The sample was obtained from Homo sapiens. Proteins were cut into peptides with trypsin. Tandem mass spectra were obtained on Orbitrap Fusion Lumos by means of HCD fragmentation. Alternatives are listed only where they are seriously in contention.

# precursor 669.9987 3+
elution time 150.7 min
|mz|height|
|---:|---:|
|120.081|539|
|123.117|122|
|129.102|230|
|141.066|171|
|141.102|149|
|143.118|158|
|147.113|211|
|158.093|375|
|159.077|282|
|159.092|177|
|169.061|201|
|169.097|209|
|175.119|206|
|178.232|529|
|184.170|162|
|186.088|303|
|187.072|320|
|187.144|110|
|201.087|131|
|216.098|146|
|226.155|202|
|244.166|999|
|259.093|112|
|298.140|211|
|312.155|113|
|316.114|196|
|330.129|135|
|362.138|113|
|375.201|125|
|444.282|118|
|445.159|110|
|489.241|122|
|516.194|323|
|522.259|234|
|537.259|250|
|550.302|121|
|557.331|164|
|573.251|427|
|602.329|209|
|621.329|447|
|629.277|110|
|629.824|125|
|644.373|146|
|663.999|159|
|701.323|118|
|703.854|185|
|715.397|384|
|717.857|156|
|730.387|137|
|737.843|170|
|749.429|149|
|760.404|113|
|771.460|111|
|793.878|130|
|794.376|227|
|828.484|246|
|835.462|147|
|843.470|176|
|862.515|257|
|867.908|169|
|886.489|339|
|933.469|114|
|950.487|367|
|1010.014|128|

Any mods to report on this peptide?
Yes, modified as follows: oxidation on M16.

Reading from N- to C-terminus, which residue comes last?
It is lysine (K).

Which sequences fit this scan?
DAEEAISQTIDTIVDM[Oxidation]IK
P(correct): 99%
Other contenders: none

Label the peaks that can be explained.
y5+ (621.329); y8+ (950.487); y8-CH4SO+ (886.489); b5+ (516.194); b2+ (187.072); a2+ (159.077); y4+ (522.259); y1-H2O+ (129.102); y1+ (147.113); b2-H2O+ (169.061); b3+ (316.114); y5-CH4SO+ (557.331); prec-H2O+++ (663.999); y7+ (835.462); int. AEE (330.129); y8-NH3+ (933.469); int. VDM[Oxidation] (362.138); y7-CH4SO+ (771.460); b4+ (445.159); b6+ (629.277)

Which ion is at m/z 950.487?
m/z 950.487 is labelled y8+, which refers to the last 8 residues (DTIVDMIK), charge 1+.